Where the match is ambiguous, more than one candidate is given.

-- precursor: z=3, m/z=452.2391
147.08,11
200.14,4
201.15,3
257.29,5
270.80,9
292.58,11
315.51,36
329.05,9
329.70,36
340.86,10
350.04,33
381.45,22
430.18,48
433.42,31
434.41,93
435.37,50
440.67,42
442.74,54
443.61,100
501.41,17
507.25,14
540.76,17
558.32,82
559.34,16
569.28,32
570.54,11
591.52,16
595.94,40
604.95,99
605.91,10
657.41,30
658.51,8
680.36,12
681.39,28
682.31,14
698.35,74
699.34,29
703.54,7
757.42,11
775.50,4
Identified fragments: 147.08 y(1); 569.28 y(4); 698.35 y(5); 200.14 b(2); 501.41 b(5); 558.32 b(6); 657.41 b(7); 329.70 b(7) 2+; 540.76 b(10) 2+; 604.95 b(11) 2+; 257.29 y(2)-H2O; 680.36 y(5)-H2O; 681.39 y(5)-NH3; 270.80 b(6)-H2O 2+; 595.94 b(11)-H2O 2+; 559.34 b(6) isotope; 658.51 b(7) isotope; 682.31 y(5)-NH3 isotope; 699.34 y(5) isotope
Leading candidate: KATVTGVEM[+15.9949]FQK
Reliability: 99%
Calculated mass: 1353.6962 Da | Error: -0.6 ppm | Matched intensity: 48% | Backbone bonds with an ion: 7 of 11 | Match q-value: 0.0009 | Protein: Elongation factor Tu (tuf, P74227) | Protein positions: 253-264 | Residues the ladder does not order: K1-A2, T3-T5, M9-F10

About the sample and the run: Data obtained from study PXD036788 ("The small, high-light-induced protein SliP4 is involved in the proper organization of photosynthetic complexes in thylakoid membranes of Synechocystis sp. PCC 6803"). The biological source of the sample is Synechocystis sp. PCC 6803. Digestion: trypsin. The mass spectrometer was LTQ Orbitrap Velos. Fragment m/z values are accurate only to about 0.5.